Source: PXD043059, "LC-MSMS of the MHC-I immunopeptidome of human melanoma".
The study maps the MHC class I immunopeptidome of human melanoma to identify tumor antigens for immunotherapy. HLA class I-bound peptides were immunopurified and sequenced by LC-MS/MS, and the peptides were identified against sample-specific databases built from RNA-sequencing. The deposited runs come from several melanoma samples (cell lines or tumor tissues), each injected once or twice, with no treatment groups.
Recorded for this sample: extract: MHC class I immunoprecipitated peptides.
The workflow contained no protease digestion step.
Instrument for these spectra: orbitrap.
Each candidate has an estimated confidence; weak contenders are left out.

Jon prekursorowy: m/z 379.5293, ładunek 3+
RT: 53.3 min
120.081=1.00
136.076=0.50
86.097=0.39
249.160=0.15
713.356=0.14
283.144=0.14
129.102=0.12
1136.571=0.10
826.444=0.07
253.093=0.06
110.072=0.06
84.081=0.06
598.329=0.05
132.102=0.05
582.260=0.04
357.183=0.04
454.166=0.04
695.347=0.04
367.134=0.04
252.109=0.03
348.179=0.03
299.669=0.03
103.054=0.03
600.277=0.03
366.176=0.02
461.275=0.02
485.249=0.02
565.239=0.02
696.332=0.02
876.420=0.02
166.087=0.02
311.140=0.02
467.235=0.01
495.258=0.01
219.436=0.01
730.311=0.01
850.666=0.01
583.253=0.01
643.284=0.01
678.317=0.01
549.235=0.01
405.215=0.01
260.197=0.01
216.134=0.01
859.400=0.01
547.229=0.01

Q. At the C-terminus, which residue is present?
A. Leucine or isoleucine, L/I.

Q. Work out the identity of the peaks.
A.
132.10: y1 +I
260.20: y2 +K
461.28: y4 +NS
598.33: y5 +H
299.67: y5(2+)
713.36: y6 +D
357.18: y6(2+)
826.44: y7 +I
495.26: y8(2+) +Y
311.14: b2 +FY
695.35: y6-H2O
696.33: y6-NH3
348.18: y6-H2O(2+)
405.22: y7-NH3(2+)
283.14: a2
1136.57: parent
216.13: internal SK
252.11: internal HN
253.09: internal DH
366.18: internal IDH
367.13: internal DHN
454.17: internal DHNS
467.24: internal HNSK
84.08: imm K-NH3
86.10: imm L/I
110.07: imm H
120.08: imm F
136.08: imm Y

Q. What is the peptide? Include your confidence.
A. FYIDHNSKI (99%)

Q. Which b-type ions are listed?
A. b2.

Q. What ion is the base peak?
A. For m/z 120.081, the assignment is imm F: the immonium ion of phenylalanine.